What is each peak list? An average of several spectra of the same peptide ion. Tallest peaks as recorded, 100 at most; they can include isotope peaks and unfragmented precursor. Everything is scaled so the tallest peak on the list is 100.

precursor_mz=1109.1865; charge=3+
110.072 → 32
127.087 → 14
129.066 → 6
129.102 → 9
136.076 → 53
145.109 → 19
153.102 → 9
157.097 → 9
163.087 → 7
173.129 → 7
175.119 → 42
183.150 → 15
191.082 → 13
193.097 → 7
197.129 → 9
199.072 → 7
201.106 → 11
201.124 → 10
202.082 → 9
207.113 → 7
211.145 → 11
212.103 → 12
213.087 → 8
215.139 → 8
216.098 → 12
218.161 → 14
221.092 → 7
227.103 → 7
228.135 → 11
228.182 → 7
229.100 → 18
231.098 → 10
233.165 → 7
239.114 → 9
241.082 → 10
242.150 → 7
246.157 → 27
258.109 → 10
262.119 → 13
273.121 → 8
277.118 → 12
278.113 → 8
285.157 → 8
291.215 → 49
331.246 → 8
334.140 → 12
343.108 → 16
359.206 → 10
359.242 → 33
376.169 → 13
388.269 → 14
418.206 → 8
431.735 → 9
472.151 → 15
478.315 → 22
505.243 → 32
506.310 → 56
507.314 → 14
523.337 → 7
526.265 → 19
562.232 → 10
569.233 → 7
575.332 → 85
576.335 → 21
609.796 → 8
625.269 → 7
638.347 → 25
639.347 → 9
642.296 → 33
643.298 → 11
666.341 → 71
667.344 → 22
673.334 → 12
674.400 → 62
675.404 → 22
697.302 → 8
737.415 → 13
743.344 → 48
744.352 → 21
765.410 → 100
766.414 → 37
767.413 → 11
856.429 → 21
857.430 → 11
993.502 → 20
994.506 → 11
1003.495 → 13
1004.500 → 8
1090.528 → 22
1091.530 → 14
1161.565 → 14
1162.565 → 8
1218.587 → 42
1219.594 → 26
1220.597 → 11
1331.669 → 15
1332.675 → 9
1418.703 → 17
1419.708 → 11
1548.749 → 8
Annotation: imm. H at 110.072 | int. GA at 129.066 | imm. Y at 136.076 | tag ion at 145.109 | int. SL-28 at 173.129 | y1 at 175.119 | int. GY-28 at 193.097 | int. VP at 197.129 | int. PM-28 at 201.106 | int. SL at 201.124 | int. TE-18 at 213.087 | int. IT at 215.139 | int. SQ at 216.098 | a1 at 218.161 | int. GY at 221.092 | int. PM at 229.100 | int. TE at 231.098 | int. TH at 239.114 | int. LGA at 242.150 | b1 at 246.157 | y2-17 at 273.121 | int. FE at 277.118 | int. GYG at 278.113 | a2 at 331.246 | int. FEG at 334.140 | b2 at 359.242 | int. PMF at 376.169 | y3 at 418.206 | a3 at 478.315 | b3 at 506.310 | b3 isotope at 507.314 | int. PMFEG at 562.232 | y11(2+) at 609.796 | y5-17 at 625.269 | a4 at 638.347 | a4 isotope at 639.347 | y5 at 642.296 | y5 isotope at 643.298 | b4 at 666.341 | b4 isotope at 667.344 | a5 at 737.415 | y6 at 743.344 | y6 isotope at 744.352 | b5 at 765.410 | b5 isotope at 766.414 | b5 2nd isotope at 767.413 | y7 at 856.429 | y7 isotope at 857.430 | b7 at 993.502 | b7 isotope at 994.506 | y8 at 1003.495 | y8 isotope at 1004.500 | y9 at 1090.528 | y9 isotope at 1091.530 | y10 at 1161.565 | y10 isotope at 1162.565 | y11 at 1218.587 | y11 isotope at 1219.594 | y11 2nd isotope at 1220.597 | y12 at 1331.669 | y12 isotope at 1332.675 | y13 at 1418.703 | y13 isotope at 1419.708
Top hit: (itraq4)-TIFC(cam)VPMFEGYGMTESLGASFITHSQDR
Chance of being right: 99%
Formula: C144[13C]3H221N36[15N]O45S3 | Explained intensity: 67%

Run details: In terms of species, the sample is from Plasmodium falciparum. MS/MS fragmentation: HCD.